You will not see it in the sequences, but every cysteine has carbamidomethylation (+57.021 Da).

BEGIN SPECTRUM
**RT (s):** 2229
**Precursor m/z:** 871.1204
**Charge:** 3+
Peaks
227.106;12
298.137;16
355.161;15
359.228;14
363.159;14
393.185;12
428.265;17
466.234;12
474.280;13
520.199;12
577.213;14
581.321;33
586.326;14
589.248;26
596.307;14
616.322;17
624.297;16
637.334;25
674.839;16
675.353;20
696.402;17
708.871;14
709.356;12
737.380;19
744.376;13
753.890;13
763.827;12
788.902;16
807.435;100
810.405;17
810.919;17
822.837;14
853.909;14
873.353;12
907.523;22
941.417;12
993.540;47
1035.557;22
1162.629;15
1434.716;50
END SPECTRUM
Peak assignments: y5 at 637.334, y7 +GL at 807.435, y9 +EV at 1035.557, b8 at 696.402, b11 +PAE at 993.540, b13^2+ +PA at 581.321, b16 +ADS at 1434.716, b18^2+ +AA at 788.902, b16-H2O^2+ at 708.871, b16-NH3^2+ at 709.356, b17-H2O^2+ at 744.376, internal-PAAD at 355.161, internal-PAEPA at 466.234
Best hit: KGALPTGAPAEPAADSAAEVGLYN(deam)ALR 80% or other 20%

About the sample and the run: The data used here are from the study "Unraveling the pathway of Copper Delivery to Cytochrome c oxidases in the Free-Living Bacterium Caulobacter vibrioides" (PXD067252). The sample material stems from Caulobacter vibrioides NA1000. Experimental condition: strain: NA1000; material: whole cells. Digestion of the proteins employed trypsin. Instrument: timsTOF Pro.